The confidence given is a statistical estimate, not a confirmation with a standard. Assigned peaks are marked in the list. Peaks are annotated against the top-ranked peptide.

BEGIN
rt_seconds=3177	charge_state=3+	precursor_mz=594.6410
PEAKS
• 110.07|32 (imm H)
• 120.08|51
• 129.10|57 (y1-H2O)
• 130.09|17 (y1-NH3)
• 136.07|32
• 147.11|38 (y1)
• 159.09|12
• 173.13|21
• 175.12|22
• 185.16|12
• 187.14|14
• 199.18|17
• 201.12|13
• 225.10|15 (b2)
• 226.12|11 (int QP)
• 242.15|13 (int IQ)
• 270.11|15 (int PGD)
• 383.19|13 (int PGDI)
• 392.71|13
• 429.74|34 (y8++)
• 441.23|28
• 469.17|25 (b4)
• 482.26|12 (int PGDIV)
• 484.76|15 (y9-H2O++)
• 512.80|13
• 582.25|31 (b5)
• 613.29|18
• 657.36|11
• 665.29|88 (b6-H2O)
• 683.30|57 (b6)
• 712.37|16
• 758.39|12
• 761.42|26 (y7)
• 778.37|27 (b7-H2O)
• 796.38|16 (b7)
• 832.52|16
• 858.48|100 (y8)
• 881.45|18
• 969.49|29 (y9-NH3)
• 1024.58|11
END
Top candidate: SHDEITIQPGDIVMVK
P(correct): 0.99
Mods: none
Calculated mass: 1780.9029 Da
Error: -1.0 ppm
Share of listed intensity explained: 66%
Backbone bonds with an ion: 8 of 15
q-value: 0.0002
Observed mass: 1780.901 Da
Order taken from the database: S1-H2, D3-E4, G10-V15

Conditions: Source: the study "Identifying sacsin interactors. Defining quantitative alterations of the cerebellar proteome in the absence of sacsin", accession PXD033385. The study's record names Homo sapiens and Mus musculus. Experimental condition: strain: C57BL/6; material: cerebellum; genotype: Sacs knockout; extract: whole tissue lysate (8 M urea); method: Orbitrap Exploris 480. Digest: trypsin. Fragmentation by HCD.